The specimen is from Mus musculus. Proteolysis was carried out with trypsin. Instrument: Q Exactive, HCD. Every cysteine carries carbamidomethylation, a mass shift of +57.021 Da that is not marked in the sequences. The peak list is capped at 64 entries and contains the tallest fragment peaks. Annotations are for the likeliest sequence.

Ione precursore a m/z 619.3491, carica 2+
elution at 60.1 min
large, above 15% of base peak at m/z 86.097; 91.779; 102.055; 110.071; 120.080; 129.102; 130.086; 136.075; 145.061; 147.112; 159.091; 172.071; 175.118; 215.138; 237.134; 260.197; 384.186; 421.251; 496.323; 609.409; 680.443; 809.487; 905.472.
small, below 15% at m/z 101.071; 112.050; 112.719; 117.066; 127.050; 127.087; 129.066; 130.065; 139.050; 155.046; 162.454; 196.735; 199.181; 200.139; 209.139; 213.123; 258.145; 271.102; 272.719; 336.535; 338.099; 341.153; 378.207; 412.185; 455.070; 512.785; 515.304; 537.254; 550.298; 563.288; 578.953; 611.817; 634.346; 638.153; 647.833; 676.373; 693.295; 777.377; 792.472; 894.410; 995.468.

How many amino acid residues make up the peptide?
A total of 12 residues.

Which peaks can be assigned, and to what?
86.10: imm L/I, 102.06: imm E, 110.07: imm H, 117.07: a(2), 127.05: b(2)-H2O, 129.10: y(1)-H2O, 130.09: y(1)-NH3, 145.06: b(2), 147.11: y(1), 260.20: y(2), 412.19: b(5)-NH3, 496.32: y(4), 609.41: y(5), 680.44: y(6), 809.49: y(7)

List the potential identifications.
GSGNLEAIHVIK
Reliability: 0.99